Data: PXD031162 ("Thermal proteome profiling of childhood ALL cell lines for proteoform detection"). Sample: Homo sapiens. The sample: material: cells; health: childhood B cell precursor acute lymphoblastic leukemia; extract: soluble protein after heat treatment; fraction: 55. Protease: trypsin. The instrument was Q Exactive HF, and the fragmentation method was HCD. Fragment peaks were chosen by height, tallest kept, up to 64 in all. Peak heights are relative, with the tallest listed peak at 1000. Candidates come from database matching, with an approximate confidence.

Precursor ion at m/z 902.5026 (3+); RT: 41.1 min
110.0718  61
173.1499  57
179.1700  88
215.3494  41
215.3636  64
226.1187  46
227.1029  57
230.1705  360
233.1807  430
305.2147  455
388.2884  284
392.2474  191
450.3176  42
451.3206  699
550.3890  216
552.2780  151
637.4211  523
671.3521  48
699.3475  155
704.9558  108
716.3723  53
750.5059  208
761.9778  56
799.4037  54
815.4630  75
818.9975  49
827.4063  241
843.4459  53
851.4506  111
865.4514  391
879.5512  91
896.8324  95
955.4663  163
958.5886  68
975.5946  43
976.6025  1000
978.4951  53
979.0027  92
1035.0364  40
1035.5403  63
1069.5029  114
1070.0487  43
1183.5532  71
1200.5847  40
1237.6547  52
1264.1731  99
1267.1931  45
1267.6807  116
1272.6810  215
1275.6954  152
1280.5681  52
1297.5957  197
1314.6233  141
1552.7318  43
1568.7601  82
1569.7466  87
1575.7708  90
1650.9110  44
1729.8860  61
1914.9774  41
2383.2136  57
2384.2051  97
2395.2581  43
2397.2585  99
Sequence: [+304.2071]-SC[+57.0215]FQQNNNK[+304.2071]PEISVK[+304.2071] (secure, 99%)
Mods: a TMTpro tag on the N-terminus, carbamidomethylation on C2, a TMTpro tag on K9 and a TMTpro tag on K15; Precursor error: +2.6 ppm; Intensity explained: 63%; Bond coverage: 14 of 14; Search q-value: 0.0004
Annotation: y(1) (451.3206) | y(2) (550.3890) | y(3) (637.4211) | y(4) (750.5059) | y(5) (879.5512) | y(6) (976.6025) | y(7)++ (704.9558) | y(8)++ (761.9778) | y(9)++ (818.9975) | b(1) (392.2474) | b(2) (552.2780) | b(3) (699.3475) | b(4) (827.4063) | b(5) (955.4663) | b(6) (1069.5029) | b(7) (1183.5532) | b(8) (1297.5957) | b(9) (1729.8860) | b(9)++ (865.4514) | b(11)++ (978.4951) | b(12)++ (1035.0364) | y(6)-H2O (958.5886) | b(8)-NH3 (1280.5681) | b(13)-NH3++ (1070.0487) | a(3) (671.3521) | p-NH3+++ (896.8324) | int(PE) (227.1029) | intact tag (305.2147) | b(11)++ isotope (979.0027) | b(12)++ isotope (1035.5403)